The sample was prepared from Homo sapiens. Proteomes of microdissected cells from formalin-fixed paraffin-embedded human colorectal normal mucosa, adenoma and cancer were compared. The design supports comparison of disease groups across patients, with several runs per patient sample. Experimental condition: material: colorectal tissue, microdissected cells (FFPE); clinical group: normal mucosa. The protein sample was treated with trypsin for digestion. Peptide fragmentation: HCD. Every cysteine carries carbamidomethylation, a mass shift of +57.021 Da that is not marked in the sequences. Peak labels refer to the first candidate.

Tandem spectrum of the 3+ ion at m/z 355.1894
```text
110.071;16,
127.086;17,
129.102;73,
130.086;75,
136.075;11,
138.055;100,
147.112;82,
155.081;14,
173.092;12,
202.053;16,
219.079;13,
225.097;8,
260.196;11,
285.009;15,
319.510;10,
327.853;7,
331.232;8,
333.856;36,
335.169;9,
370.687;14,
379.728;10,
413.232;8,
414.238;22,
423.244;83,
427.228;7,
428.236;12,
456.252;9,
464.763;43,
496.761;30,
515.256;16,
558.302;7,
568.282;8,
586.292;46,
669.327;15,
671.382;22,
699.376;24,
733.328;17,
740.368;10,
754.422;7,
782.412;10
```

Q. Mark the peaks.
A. y(1) +K = 147.112, y(2) +I = 260.196, y(3) +A = 331.232, y(7)^2 = 379.728, y(8)^2 +S = 423.244, y(9)^2 +M(ox) = 496.761, b(2) +AM(ox) = 219.079, b(7) = 733.328, y(1)-H2O = 129.102, y(1)-NH3 = 130.086, y(8)-H2O^2 = 414.238, y(9)-CH4SO^2 = 464.763, b(2)-CH4SO = 155.081, b(7)-CH4SO = 669.327, b(8)-CH4SO = 740.368, parent-CH4SO^3 = 333.856

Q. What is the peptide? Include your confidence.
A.
- AM(ox)SARAEAIK - 0.99

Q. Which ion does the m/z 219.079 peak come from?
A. The ion b(2) gives the peak at m/z 219.079; it corresponds to the first 2 residues (AM), charge 1+.

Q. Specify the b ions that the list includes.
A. b2 and b7.

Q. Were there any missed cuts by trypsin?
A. It contains 1, located after R5.

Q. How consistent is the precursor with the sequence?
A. Theoretical m/z = 355.1903, thus error = -2.6 ppm.